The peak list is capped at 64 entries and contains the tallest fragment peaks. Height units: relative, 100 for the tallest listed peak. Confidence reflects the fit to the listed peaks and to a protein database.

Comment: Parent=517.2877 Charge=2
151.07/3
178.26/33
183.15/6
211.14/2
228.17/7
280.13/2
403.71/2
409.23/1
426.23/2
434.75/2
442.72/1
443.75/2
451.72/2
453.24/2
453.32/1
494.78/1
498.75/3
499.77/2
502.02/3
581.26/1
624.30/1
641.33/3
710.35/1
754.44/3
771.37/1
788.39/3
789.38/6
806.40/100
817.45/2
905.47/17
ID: KVPKTAENF, probability 0.99
Precursor mass error: +0.4 ppm | Bond coverage: 5 of 8 | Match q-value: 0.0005 | Taxon: Homo sapiens | Observed mass: 1032.561 Da
Explained peaks: b2-NH3+ at 211.14 | b2+ at 228.17 | y2+ at 280.13 | y7++ at 403.71 | b8-NH3++ at 426.23 | b8++ at 434.75 | y8++ at 453.24 | b4+ at 453.32 | y5+ at 581.26 | int. PKTAEN at 641.33 | b7+ at 754.44 | y7-H2O+ at 788.39 | y7-NH3+ at 789.38 | y7+ at 806.40 | y8+ at 905.47

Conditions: The sample was taken from Homo sapiens. Recorded for this sample: material: brain tumor tissue; clinical group: medulloblastoma; extract: HLA class I immunoprecipitation (W6/32). These are peptides measured without any protease digest. Fragmentation: CID; instrument: Orbitrap Fusion Lumos.